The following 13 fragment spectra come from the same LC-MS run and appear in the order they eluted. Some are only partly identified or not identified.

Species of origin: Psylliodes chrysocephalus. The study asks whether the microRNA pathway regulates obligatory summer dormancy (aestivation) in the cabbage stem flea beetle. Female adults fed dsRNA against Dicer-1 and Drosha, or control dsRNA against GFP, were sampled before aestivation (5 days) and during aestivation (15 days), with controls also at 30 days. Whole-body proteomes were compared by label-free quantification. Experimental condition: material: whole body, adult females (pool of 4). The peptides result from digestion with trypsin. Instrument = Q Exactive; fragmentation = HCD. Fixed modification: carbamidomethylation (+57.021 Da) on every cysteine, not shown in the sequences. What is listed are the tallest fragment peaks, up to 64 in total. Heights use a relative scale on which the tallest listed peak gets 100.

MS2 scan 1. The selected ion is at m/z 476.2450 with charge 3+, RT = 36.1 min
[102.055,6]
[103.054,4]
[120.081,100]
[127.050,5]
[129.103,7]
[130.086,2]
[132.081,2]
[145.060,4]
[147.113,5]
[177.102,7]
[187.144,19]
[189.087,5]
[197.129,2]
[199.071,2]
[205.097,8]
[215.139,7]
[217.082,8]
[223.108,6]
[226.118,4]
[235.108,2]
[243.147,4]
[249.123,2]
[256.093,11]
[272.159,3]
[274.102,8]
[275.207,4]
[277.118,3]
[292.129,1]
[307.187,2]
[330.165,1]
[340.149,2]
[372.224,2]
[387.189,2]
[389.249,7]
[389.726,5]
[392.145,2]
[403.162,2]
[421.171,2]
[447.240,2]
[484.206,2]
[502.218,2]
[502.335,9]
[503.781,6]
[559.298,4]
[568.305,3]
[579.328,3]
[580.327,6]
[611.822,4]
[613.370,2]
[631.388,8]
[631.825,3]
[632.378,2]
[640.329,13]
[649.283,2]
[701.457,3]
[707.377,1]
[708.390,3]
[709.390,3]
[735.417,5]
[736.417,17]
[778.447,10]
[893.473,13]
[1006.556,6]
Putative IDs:
  FGSELDFEINKK, more likely than not, 75%
  other, less likely, 25%
Observed mass: 1425.713 Da
Fragment annotation: 147.113 [y1+], 275.207 [y2+], 389.249 [y3+], 502.335 [y4+], 778.447 [y6+], 389.726 [y6++], 893.473 [y7+], 447.240 [y7++], 1006.556 [y8+], 503.781 [y8++], 568.305 [y9++], 611.822 [y10++], 640.329 [y11++], 205.097 [b2+], 292.129 [b3+], 421.171 [b4+], 649.283 [b6+], 129.103 [y1-H2O+], 130.086 [y1-NH3+], 372.224 [y3-NH3+], 613.370 [y5-H2O+], 307.187 [y5-H2O++], 559.298 [y9-H2O++], 403.162 [b4-H2O+], 177.102 [a2+], 127.050 [int(GS-H2O)], 145.060 [int(GS)], 189.087 [int(SE-CO)], 199.071 [int(SE-H2O)], 217.082 [int(SE)], 243.147 [int(NK)], 249.123 [int(FE-CO)], 256.093 [int(GSE-H2O)], 274.102 [int(GSE)], 277.118 [int(FE)], 330.165 [int(SEL)], 387.189 [int(GSEL)], 392.145 [int(DFE)], 102.055 [Imm-E], 120.081 [Imm-F]

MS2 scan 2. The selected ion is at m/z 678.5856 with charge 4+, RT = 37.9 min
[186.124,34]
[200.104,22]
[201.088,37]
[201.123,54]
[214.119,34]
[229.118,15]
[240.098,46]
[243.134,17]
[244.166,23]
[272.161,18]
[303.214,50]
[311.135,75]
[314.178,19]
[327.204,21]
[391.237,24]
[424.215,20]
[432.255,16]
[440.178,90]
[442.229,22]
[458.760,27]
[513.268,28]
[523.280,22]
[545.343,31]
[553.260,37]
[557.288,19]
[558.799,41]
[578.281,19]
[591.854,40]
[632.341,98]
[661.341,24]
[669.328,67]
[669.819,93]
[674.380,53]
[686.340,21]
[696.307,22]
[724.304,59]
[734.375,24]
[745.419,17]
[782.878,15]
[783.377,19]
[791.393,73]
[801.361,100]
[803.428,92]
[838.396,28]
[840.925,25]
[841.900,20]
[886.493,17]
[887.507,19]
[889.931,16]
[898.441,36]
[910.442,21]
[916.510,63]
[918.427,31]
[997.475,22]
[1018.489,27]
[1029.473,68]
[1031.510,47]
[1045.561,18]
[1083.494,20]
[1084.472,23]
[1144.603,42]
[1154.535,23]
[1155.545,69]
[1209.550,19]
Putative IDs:
  KVEEAEDLDVNAQIHGNWTVENAK isolated at M+2, highly likely, 90%
Calculated mass: 2708.3042 Da
Cleavages seen: 11 of 23
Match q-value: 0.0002
Protein match: RNA helicase (PSYICH_LOCUS7741, A0A9P0CNC9)
Observed mass: 2710.313 Da (M+2 peak)
Fragment annotation: 661.341 [y6+], 424.215 [y7++], 1018.489 [y9+], 1155.545 [y10+], 578.281 [y10++], 734.375 [y13++], 791.393 [y14++], 840.925 [y15++], 898.441 [y16++], 557.288 [b5+], 686.340 [b6+], 801.361 [b7+], 1029.473 [b9+], 201.123 [y2-NH3+], 782.878 [y14-NH3++], 889.931 [y16-NH3++], 442.229 [int(LDVN)], 783.377 [y14-NH3++ iso1]

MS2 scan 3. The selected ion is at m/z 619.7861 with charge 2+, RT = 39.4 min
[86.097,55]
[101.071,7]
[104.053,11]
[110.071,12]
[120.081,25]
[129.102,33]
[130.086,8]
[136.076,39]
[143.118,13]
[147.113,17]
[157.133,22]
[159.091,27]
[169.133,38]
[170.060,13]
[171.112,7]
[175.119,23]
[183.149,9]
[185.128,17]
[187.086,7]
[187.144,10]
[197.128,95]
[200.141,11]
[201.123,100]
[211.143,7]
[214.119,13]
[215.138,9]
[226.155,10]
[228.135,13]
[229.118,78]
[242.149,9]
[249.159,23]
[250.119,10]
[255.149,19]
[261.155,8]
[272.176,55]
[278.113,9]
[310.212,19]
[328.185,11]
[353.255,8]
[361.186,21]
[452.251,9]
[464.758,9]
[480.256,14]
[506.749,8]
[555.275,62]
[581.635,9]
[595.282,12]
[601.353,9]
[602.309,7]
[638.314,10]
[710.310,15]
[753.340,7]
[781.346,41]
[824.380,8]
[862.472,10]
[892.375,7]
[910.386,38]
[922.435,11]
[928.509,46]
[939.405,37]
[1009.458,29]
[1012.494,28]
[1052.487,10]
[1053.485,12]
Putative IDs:
  DIVEADDFSAR isolated at M+1, highly likely, 90%
Calculated mass: 1236.5622 Da
Cleavages seen: 7 of 10
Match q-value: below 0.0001
Protein match: Glutathione synthetase (PSYICH_LOCUS11748, A0A9P0D8A1)
Observed mass: 1237.558 Da (M+1 peak)
Fragment annotation: 175.119 [y1+], 480.256 [y4+], 595.282 [y5+], 710.310 [y6+], 781.346 [y7+], 910.386 [y8+], 1009.458 [y9+], 229.118 [b2+], 328.185 [b3+], 892.375 [y8-H2O+], 201.123 [a2+], 86.097 [Imm-L/I], 120.081 [Imm-F]

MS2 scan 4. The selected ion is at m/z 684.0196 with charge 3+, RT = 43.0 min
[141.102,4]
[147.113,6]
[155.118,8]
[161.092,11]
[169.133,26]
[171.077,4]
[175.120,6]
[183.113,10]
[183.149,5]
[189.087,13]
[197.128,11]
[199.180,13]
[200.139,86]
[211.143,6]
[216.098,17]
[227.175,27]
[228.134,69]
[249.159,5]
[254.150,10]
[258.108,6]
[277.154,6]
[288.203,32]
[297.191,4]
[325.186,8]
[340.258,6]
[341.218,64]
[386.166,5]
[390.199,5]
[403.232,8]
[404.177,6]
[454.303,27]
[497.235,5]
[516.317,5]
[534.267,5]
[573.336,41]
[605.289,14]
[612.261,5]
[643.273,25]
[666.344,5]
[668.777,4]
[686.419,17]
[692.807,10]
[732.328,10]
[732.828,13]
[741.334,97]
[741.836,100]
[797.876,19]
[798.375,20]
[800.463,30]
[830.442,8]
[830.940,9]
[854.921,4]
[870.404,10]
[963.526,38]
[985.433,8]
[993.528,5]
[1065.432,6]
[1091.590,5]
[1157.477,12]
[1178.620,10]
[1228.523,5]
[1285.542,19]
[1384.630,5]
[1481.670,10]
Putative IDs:
  NIILLPVGAGDDGAHSQNEK isolated at M+2, almost certain, 99%
Calculated mass: 2047.0334 Da
Cleavages seen: 13 of 19
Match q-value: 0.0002
Protein match: Peptidase M20 dimerisation domain-containing protein (PSYICH_LOCUS504, A0A9P0CKF8)
Observed mass: 2049.037 Da (M+2 peak)
Fragment annotation: 147.113 [y1+], 390.199 [y3+], 605.289 [y5+], 870.404 [y8+], 985.433 [y9+], 1157.477 [y11+], 1228.523 [y12+], 1285.542 [y13+], 643.273 [y13++], 692.807 [y14++], 1481.670 [y15+], 741.334 [y15++], 797.876 [y16++], 228.134 [b2+], 341.218 [b3+], 454.303 [b4+], 732.328 [y15-H2O++], 732.828 [y15-NH3++], 200.139 [a2+], 169.133 [int(PV-CO)], 183.149 [int(LP-CO)], 197.128 [int(PV)], 199.180 [int(II-CO)], 211.143 [int(LP)], 216.098 [int(SQ)], 227.175 [int(II)], 254.150 [int(PVG)], 325.186 [int(PVGA)], 340.258 [int(IIL)], 497.235 [int(PVGAGD)], 741.836 [y15++ iso1], 798.375 [y16++ iso1]

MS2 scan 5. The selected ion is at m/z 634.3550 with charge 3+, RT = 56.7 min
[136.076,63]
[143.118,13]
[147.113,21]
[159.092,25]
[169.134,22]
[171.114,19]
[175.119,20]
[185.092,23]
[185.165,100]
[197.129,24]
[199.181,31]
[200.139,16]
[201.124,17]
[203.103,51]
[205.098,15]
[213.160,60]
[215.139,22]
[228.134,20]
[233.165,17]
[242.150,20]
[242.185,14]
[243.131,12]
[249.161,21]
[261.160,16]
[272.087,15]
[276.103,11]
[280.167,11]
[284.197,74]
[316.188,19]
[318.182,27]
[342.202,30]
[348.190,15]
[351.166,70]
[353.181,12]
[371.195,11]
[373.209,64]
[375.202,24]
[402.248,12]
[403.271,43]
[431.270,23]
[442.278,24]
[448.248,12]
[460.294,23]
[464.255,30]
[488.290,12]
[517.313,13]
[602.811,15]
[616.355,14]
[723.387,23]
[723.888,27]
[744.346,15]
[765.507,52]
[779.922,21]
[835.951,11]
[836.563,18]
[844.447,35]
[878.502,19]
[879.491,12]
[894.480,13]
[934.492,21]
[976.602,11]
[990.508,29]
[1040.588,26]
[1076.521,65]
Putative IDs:
  IVELGALKPMCNLLNSK isolated at M+1, highly likely, 85%
  other, less likely, 15%
Calculated mass: 1899.0322 Da
Cleavages seen: 7 of 16
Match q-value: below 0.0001
Protein match: Importin subunit alpha (PSYICH_LOCUS3533, A0A9P0CNH0)
Observed mass: 1900.043 Da (M+1 peak)
Fragment annotation: 147.113 [y1+], 348.190 [y3+], 1076.521 [y9+], 602.811 [y10++], 723.387 [y13++], 779.922 [y14++], 844.447 [y15++], 213.160 [b2+], 342.202 [b3+], 185.165 [a2+], 242.150 [int(LGA)], 371.195 [int(ELGA)], 723.888 [y13++ iso1]

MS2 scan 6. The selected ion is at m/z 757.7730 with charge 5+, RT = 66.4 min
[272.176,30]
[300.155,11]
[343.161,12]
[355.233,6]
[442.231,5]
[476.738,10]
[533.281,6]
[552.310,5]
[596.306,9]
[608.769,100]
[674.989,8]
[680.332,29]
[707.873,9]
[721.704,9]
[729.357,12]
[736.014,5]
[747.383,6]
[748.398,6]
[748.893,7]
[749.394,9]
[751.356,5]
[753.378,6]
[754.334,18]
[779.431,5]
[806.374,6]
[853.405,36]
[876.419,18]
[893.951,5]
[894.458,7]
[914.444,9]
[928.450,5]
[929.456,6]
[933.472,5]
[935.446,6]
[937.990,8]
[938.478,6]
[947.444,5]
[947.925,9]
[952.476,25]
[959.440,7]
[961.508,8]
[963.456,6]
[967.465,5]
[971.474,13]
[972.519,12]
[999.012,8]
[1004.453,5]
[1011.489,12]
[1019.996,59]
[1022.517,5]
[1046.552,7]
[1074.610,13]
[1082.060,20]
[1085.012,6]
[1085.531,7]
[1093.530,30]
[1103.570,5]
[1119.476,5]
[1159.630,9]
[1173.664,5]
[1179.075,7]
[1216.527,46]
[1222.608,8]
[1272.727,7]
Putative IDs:
  NPVQEDAVVISGMSGIFPNSNNVDEFKDNLYNKK isolated at M+2, highly likely, 90%
Calculated mass: 3781.8258 Da
Cleavages seen: 10 of 33
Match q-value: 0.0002
Protein match: Uncharacterized protein (PSYICH_LOCUS4384, A0A9P0CR35)
Observed mass: 3783.829 Da (M+2 peak)
Fragment annotation: 552.310 [y4+], 779.431 [y6+], 894.458 [y7+], 914.444 [y15++], 971.474 [y16++], 1019.996 [y17++], 680.332 [y17+++], 1093.530 [y18++], 729.357 [y18+++], 754.334 [b7+], 853.405 [b8+], 952.476 [b9+], 1011.489 [y17-NH3++], 1085.012 [y18-NH3++], 935.446 [b9-NH3+], 343.161 [int(DNL)]

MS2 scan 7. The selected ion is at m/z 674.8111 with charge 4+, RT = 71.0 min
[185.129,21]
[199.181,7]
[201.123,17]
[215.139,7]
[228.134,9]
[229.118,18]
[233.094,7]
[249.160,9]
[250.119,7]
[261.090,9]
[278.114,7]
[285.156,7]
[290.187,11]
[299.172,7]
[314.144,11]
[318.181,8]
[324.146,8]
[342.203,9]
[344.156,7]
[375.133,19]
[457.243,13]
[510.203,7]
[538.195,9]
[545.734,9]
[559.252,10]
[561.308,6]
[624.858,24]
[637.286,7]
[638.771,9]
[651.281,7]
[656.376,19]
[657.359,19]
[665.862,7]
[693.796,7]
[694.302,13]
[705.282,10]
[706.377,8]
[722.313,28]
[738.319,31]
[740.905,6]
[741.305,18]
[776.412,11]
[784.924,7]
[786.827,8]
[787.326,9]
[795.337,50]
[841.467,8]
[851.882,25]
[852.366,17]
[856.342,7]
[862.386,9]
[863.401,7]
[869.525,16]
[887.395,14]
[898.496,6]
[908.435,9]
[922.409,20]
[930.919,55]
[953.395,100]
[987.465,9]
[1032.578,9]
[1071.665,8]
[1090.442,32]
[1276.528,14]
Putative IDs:
  AIMENYISALNAQWHPDCFVCR isolated at M+1, almost certain, 99%
Calculated mass: 2694.2141 Da
Cleavages seen: 13 of 21
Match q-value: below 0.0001
Protein match: LIM zinc-binding domain-containing protein (PSYICH_LOCUS10856, A0A9P0GD05)
Observed mass: 2695.215 Da (M+1 peak)
Fragment annotation: 741.305 [y5+], 856.342 [y6+], 953.395 [y7+], 1090.442 [y8+], 545.734 [y8++], 1276.528 [y9+], 638.771 [y9++], 738.319 [y11++], 795.337 [y12++], 851.882 [y13++], 887.395 [y14++], 930.919 [y15++], 987.465 [y16++], 185.129 [b2+], 559.252 [b5+], 722.313 [b6+], 693.796 [y10-H2O++], 786.827 [y12-NH3++], 922.409 [y15-NH3++], 705.282 [b6-NH3+], 863.401 [b15-NH3++], 201.123 [int(IS)], 228.134 [int(LN)], 233.094 [int(ME-CO)], 250.119 [int(NY-CO)], 261.090 [int(ME)], 278.114 [int(NY)], 299.172 [int(ALN)], 314.144 [int(NAQ)], 324.146 [int(WH)], 375.133 [int(MEN)], 538.195 [int(MENY)], 694.302 [y10-H2O++ iso1], 787.326 [y12-NH3++ iso1]

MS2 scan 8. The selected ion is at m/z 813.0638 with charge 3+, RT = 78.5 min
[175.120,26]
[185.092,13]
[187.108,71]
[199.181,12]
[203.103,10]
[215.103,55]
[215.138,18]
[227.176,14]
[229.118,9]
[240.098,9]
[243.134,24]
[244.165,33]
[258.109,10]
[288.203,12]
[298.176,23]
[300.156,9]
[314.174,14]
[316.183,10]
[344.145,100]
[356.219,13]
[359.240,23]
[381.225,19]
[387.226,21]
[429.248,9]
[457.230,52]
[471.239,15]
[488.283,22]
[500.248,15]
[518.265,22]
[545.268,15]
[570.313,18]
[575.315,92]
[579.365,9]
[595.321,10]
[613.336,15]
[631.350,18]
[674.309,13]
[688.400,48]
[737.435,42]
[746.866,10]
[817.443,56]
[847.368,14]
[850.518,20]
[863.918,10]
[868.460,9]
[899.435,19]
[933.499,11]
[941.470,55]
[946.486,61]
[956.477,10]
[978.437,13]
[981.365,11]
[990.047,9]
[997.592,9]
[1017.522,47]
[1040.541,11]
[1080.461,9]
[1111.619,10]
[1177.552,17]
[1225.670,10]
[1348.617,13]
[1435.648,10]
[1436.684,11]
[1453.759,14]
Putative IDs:
  TTLAMILEGASGNCAEEISEALR isolated at M+1, almost certain, 99%
Calculated mass: 2435.1672 Da
Cleavages seen: 16 of 22
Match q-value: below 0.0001
Protein match: Serpin domain-containing protein (PSYICH_LOCUS4499, A0A9P0G8C3)
Observed mass: 2436.170 Da (M+1 peak)
Fragment annotation: 175.120 [y1+], 288.203 [y2+], 359.240 [y3+], 488.283 [y4+], 575.315 [y5+], 688.400 [y6+], 817.443 [y7+], 946.486 [y8+], 1017.522 [y9+], 1177.552 [y10+], 1348.617 [y12+], 1435.648 [y13+], 203.103 [b2+], 387.226 [b4+], 518.265 [b5+], 631.350 [b6+], 185.092 [b2-H2O+], 298.176 [b3-H2O+], 613.336 [b6-H2O+], 199.181 [int(IL-CO)], 215.138 [int(TL)], 227.176 [int(IL)], 240.098 [int(EGA-H2O)], 243.134 [int(LE)], 258.109 [int(EGA)], 300.156 [int(LEG)], 314.174 [int(EAL)], 356.219 [int(ILE)]

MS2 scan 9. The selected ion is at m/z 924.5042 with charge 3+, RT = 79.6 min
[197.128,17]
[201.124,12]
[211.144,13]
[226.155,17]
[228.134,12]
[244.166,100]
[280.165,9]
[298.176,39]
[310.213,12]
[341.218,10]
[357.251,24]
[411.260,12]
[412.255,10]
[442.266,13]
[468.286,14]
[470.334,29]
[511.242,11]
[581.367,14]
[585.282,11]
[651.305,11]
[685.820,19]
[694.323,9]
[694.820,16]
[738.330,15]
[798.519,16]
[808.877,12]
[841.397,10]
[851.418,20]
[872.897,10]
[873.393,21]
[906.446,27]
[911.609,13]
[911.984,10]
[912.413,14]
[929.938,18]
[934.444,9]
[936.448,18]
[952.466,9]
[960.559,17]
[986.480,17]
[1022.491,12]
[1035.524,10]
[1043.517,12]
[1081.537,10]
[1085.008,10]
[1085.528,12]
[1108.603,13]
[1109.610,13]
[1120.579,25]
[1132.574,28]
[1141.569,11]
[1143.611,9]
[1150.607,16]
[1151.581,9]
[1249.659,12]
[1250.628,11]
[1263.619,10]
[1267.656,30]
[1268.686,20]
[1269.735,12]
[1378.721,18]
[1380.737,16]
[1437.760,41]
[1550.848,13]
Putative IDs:
  GTHAHAYITSFN(+0.98)SLDELINTLLIPK isolated at M+2, highly likely, 90%
Calculated mass: 2768.4385 Da
Cleavages seen: 13 of 24
Protein match: Nicotinate phosphoribosyltransferase (PSYICH_LOCUS2535, A0A9P0G5T0)
Observed mass: 2770.491 Da (M+2 peak)
Fragment annotation: 244.166 [y2+], 357.251 [y3+], 470.334 [y4+], 798.519 [y7+], 911.609 [y8+], 738.330 [b7+], 851.418 [b8+], 952.466 [b9+], 651.305 [b12++], 694.820 [b13++], 808.877 [b15++], 873.393 [b16++], 929.938 [b17++], 986.480 [b18++], 1043.517 [b19++], 226.155 [y2-H2O+], 934.444 [b9-H2O+], 511.242 [b10-H2O++], 685.820 [b13-H2O++], 1085.008 [b20-H2O++], 1085.528 [b20-NH3++], 1141.569 [b21-H2O++], 341.218 [int(LIN)], 442.266 [int(LINT)]

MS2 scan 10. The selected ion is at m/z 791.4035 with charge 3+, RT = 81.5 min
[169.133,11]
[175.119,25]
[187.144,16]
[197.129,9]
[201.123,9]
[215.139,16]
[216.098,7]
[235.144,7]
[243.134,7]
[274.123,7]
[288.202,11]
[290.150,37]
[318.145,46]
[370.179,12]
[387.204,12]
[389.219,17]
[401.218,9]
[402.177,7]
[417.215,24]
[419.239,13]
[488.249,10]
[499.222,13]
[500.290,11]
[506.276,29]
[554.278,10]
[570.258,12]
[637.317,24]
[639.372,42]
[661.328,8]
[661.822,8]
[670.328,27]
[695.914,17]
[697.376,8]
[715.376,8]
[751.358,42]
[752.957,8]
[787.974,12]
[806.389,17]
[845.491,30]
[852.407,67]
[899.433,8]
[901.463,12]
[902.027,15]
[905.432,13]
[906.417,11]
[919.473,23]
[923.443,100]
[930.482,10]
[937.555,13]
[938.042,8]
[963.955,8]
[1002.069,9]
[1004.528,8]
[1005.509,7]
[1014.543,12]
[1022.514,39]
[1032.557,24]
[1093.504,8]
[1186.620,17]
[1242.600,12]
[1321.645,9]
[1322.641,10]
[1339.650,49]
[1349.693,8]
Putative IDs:
  FGITVQCLLPGYVATNMSMIR isolated at M+1, almost certain, 99%
Calculated mass: 2370.1898 Da
Cleavages seen: 14 of 20
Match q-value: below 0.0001
Protein match: Uncharacterized protein (PSYICH_LOCUS4182, A0A9P0CP72)
Observed mass: 2371.189 Da (M+1 peak)
Fragment annotation: 175.119 [y1+], 288.202 [y2+], 419.239 [y3+], 506.276 [y4+], 637.317 [y5+], 751.358 [y6+], 852.407 [y7+], 923.443 [y8+], 1022.514 [y9+], 1242.600 [y11+], 1339.650 [y12+], 670.328 [y12++], 806.389 [b7+], 919.473 [b8+], 1032.557 [b9+], 1186.620 [b11+], 1349.693 [b12+], 905.432 [y8-H2O+], 906.417 [y8-NH3+], 1321.645 [y12-H2O+], 661.328 [y12-H2O++], 661.822 [y12-NH3++], 401.218 [b4-H2O+], 500.290 [b5-H2O+], 901.463 [b8-H2O+], 1014.543 [b9-H2O+], 187.144 [int(IT-CO)], 197.129 [int(IT-H2O)], 201.123 [int(TV)], 215.139 [int(IT)], 216.098 [int(TN)], 274.123 [int(CL)], 318.145 [int(PGY)], 387.204 [int(CLL)], 417.215 [int(PGYV)], 488.249 [int(PGYVA)], 1322.641 [y12-H2O+ iso1]

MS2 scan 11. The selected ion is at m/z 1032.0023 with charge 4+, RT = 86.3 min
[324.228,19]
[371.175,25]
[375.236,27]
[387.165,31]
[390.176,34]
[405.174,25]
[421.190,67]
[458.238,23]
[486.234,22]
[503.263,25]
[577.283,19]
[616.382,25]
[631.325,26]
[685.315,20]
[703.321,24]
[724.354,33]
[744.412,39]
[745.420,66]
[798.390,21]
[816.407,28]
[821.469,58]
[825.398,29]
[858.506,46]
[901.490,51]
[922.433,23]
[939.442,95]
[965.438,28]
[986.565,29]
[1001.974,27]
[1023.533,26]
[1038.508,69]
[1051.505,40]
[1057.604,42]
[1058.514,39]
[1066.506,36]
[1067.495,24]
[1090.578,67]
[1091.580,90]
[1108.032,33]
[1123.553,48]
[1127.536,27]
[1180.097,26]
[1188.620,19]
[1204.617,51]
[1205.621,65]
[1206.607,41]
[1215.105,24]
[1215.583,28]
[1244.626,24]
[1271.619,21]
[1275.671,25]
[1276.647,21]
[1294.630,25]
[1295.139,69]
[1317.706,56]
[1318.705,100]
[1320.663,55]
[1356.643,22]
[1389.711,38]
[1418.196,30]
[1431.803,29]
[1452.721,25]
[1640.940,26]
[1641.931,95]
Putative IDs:
  TASVSEGAIGNAYSCLLDVLVSENKYDEVVNTFEEATK isolated at M+2, highly likely, 90%
Calculated mass: 4121.9627 Da
Cleavages seen: 13 of 37
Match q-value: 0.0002
Protein match: PROP1-like PPR domain-containing protein (PSYICH_LOCUS3063, A0A9P0CKM2)
Observed mass: 4123.980 Da (M+2 peak)
Fragment annotation: 577.283 [y5+], 724.354 [y6+], 825.398 [y7+], 939.442 [y8+], 1038.508 [y9+], 1001.974 [y17++], 1051.505 [y18++], 1108.032 [y19++], 1215.105 [y21++], 1271.619 [y22++], 703.321 [b8+], 816.407 [b9+], 1058.514 [b12+], 922.433 [y8-NH3+], 685.315 [b8-H2O+], 798.390 [b9-H2O+]

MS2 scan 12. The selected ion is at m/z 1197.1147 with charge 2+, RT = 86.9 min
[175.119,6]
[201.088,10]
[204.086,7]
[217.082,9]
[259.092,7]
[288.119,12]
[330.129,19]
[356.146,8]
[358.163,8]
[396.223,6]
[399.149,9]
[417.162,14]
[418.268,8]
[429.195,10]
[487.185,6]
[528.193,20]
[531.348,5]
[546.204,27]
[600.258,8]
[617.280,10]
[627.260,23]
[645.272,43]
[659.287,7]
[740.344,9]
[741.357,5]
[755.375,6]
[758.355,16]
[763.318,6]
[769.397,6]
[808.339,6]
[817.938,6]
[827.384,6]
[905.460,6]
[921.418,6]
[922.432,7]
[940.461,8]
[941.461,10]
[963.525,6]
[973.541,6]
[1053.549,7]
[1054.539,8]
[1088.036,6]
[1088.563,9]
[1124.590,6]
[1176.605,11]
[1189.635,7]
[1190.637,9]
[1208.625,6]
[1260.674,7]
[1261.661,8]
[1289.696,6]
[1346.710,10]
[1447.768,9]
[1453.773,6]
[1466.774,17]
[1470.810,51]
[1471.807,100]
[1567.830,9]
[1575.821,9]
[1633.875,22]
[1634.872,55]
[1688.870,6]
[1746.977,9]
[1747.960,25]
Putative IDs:
  SEAEEVIYPLATDAEELIATVK isolated at M+2, almost certain, 99%
Calculated mass: 2390.2105 Da
Cleavages seen: 13 of 21
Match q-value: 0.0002
Protein match: Fatty acyl-CoA reductase (PSYICH_LOCUS10074, A0A9P0D4R5)
Observed mass: 2392.215 Da (M+2 peak)
Fragment annotation: 418.268 [y4+], 531.348 [y5+], 973.541 [y9+], 1088.563 [y10+], 1189.635 [y11+], 1260.674 [y12+], 1470.810 [y14+], 1633.875 [y15+], 1746.977 [y16+], 217.082 [b2+], 288.119 [b3+], 417.162 [b4+], 546.204 [b5+], 645.272 [b6+], 758.355 [b7+], 921.418 [b8+], 1453.773 [y14-NH3+], 399.149 [b4-H2O+], 528.193 [b5-H2O+], 627.260 [b6-H2O+], 740.344 [b7-H2O+], 617.280 [a6+], 330.129 [int(EAE)], 358.163 [int(EEV)], 1190.637 [y11+ iso1], 1471.807 [y14+ iso1], 1634.872 [y15+ iso1]

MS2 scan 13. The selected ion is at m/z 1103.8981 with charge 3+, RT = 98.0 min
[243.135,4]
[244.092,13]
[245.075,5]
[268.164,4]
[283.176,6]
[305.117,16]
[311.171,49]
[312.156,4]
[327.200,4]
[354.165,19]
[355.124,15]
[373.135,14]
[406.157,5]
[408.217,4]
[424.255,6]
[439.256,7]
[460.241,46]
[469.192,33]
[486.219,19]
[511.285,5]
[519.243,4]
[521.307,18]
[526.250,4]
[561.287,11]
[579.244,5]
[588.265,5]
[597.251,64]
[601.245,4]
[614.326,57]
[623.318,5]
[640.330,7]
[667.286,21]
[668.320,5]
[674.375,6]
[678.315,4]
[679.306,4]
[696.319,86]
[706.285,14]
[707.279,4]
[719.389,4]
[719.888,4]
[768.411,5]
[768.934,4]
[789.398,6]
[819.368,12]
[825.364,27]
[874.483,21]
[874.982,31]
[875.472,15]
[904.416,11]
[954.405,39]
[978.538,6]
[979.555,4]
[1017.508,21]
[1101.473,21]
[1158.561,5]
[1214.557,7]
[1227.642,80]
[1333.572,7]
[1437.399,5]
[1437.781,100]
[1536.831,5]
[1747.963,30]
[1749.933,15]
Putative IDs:
  Q(+0.98)IEDQVEEFLESLPNVPIPILDDLTPSEK isolated at M+1, more likely than not, 80%
  QIEDQVEEFLESLPNVPIPILDDLTPSEK isolated at M+2, less likely, 5%
  other, less likely, 15%
The 1 Da shift has two readings: isotope or deamidation.
Protein match: Uncharacterized protein (PSYICH_LOCUS12173, A0A9P0GI75)
Observed mass: 3308.672 Da (M+1 peak)
Fragment annotation, assuming the first: 460.241 [y4+], 561.287 [y5+], 674.375 [y6+], 789.398 [y7+], 904.416 [y8+], 1017.508 [y9+], 1227.642 [y11+], 614.326 [y11++], 1437.781 [y13+], 719.389 [y13++], 1536.831 [y14+], 768.934 [y14++], 1747.963 [y16+], 874.483 [y16++], 243.135 [b2+], 354.165 [b3-H2O+], 469.192 [b4-H2O+], 597.251 [b5-H2O+], 696.319 [b6-H2O+], 825.364 [b7-H2O+], 954.405 [b8-H2O+], 1101.473 [b9-H2O+], 1214.557 [b10-H2O+], 244.092 [int(DQ)], 245.075 [int(ED)], 311.171 [int(PNV)], 355.124 [int(EDQ-H2O)], 373.135 [int(EDQ)], 406.157 [int(EEF)], 424.255 [int(LPNV)], 439.256 [int(PILD)], 486.219 [int(IEDQ)], 519.243 [int(EEFL)], 521.307 [int(PNVPI)], 719.888 [y13++ iso1], 874.982 [y16++ iso1]